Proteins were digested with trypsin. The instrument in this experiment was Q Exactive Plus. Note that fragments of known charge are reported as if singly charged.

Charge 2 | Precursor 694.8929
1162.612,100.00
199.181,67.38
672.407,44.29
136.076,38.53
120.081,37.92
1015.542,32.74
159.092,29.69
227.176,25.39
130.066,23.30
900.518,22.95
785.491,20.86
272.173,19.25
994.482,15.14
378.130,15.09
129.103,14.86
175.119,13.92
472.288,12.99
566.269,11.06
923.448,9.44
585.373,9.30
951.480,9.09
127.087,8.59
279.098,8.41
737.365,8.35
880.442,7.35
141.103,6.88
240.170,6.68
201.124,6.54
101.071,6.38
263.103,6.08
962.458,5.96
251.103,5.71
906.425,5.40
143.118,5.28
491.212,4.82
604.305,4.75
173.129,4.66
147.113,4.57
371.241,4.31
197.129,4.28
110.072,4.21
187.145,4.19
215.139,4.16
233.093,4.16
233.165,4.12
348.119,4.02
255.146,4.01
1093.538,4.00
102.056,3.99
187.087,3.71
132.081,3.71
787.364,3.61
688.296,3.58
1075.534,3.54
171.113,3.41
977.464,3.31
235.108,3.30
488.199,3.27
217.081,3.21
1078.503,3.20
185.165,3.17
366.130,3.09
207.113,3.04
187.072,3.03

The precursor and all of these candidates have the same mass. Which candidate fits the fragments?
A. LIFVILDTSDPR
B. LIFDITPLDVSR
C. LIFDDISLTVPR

LIFDDISLTVPR, choice C. Ion matches (b and y): 5 for A, 5 for B and 12 for C.

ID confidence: 99%
Ion assignments:
y1	175.12
y2	272.17
y3	371.24
y4	472.29
y5	585.37
y6	672.41
y7	785.49
y8	900.52
y9	1015.54
y10	1162.61
b2	227.18
b5	604.31
y2-NH3	255.15
a2	199.18
IS-CO internal	173.13
LT-CO internal	187.15
VP internal	197.13
IS internal	201.12
LT internal	215.14
FD-CO internal	235.11
FD internal	263.10
FDD internal	378.13
IFDD internal	491.21
immonium F	120.08